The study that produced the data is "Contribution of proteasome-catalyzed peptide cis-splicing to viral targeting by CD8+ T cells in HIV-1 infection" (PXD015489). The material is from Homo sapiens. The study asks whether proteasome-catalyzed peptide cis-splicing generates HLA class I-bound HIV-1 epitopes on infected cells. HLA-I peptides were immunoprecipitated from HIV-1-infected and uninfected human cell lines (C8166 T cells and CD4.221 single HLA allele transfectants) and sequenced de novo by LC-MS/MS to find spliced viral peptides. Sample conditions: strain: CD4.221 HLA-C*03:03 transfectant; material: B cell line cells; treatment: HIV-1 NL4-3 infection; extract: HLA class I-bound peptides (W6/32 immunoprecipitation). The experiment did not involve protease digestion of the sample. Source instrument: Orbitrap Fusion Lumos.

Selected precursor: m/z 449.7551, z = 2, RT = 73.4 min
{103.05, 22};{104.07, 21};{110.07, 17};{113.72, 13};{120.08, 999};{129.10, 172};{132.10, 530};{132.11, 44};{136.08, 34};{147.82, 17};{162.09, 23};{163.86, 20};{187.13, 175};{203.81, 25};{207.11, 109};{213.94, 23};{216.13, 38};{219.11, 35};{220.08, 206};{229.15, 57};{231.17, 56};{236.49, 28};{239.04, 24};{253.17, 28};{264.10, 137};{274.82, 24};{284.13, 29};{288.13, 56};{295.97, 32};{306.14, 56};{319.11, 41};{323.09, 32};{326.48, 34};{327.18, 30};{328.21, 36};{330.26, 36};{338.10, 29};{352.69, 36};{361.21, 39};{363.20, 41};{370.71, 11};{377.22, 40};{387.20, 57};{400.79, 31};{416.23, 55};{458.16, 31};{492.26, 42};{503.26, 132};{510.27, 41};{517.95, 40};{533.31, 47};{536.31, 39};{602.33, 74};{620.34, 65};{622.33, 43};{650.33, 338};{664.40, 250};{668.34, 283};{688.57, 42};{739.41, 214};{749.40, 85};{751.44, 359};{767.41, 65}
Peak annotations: 132.10 is y1 +L, 231.17 is y2 +V, 536.31 is y5 +FGT, 664.40 is y6 +K, 751.44 is y7 +S, 363.20 is b3 +FSK, 510.27 is b4 +F, 668.34 is b6 +GT, 767.41 is b7 +V, 492.26 is b4-18, 650.33 is b6-18, 749.40 is b7-18, 207.11 is a2, 739.41 is a7, 216.13 is internal SK, 288.13 is internal FGT-18, 306.14 is internal FGT, 120.08 is immonium F
Peptide matches:
- FSKFGTVL	99%
Theoretical neutral mass: 897.4960 Da; Precursor mass error: -0.4 ppm; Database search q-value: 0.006; Order not shown by the fragments: G5-T6